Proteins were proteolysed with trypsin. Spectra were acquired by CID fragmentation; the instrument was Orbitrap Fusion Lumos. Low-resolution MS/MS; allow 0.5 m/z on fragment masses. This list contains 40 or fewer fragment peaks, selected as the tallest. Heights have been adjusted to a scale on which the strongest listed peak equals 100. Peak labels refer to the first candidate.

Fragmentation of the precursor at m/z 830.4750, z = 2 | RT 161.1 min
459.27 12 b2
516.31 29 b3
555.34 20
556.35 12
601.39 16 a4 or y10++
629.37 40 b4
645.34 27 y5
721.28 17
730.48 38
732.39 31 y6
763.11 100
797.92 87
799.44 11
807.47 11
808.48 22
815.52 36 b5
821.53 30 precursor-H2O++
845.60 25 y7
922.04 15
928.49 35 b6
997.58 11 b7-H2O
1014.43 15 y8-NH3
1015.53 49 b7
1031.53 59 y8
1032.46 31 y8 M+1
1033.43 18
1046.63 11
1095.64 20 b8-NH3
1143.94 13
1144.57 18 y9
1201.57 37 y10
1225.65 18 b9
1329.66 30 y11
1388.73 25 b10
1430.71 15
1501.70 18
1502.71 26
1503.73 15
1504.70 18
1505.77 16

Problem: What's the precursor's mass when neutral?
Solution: That works out to 1658.935 Da: (m/z − 1.00728) × 2.

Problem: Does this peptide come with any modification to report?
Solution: Reportable modification: yes; a TMT 6/10/11-plex tag on the N-terminus.

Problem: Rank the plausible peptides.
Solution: (+229.16)-TQGIWLSPLYPR, 99%

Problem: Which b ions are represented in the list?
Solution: b2, b3, b4, b5, b6, b7, b9 and b10.